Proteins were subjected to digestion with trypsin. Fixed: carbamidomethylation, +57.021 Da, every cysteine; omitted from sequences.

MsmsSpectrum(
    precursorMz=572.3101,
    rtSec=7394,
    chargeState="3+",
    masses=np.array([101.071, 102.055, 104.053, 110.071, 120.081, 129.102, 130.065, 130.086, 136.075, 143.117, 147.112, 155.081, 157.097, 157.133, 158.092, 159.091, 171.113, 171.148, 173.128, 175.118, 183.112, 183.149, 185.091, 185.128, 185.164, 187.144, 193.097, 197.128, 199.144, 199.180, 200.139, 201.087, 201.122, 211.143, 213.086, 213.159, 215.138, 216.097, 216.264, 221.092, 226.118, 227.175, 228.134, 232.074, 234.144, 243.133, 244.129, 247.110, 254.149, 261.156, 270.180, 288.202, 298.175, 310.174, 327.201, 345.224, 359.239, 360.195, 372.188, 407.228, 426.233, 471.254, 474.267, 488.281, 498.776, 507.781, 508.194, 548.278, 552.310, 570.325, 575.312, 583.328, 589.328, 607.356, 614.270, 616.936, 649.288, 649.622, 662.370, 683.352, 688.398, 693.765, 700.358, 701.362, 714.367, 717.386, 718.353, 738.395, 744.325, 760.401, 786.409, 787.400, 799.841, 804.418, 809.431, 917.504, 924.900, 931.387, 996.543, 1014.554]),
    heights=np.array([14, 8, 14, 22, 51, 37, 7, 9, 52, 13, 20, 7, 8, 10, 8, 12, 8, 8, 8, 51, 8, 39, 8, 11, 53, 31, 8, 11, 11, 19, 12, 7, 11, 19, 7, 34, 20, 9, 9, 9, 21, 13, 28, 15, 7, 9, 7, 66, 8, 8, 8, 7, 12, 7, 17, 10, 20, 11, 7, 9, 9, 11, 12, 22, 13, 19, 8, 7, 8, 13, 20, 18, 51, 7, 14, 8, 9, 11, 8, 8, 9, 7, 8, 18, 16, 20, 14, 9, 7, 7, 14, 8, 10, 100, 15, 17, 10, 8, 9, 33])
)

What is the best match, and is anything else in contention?
GSVQVVMPISQTEALR (99%)

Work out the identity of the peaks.
101.071 is immonium Q, 102.055 is immonium E, 104.053 is immonium M, 158.092 is y1-NH3, 175.118 is y1, 226.118 is b3-H2O, 244.129 is b3, 288.202 is y2, 298.175 is internal-PIS, 327.201 is internal-VQV, 359.239 is y3, 372.188 is b4, 426.233 is internal-PISQ, 471.254 is b5, 488.281 is y4, 498.776 is y9-H2O^2+, 507.781 is y9^2+, 552.310 is b6-H2O, 570.325 is b6, 589.328 is y5, 683.352 is b7-H2O, 700.358 is y6-NH3, 701.362 is b7, 717.386 is y6, 786.409 is y7-H2O, 804.418 is y7, 917.504 is y8, 996.543 is y9-H2O, 1014.554 is y9

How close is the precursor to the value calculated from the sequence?
Calculated m/z 572.3101 implies an error of +0.1 ppm.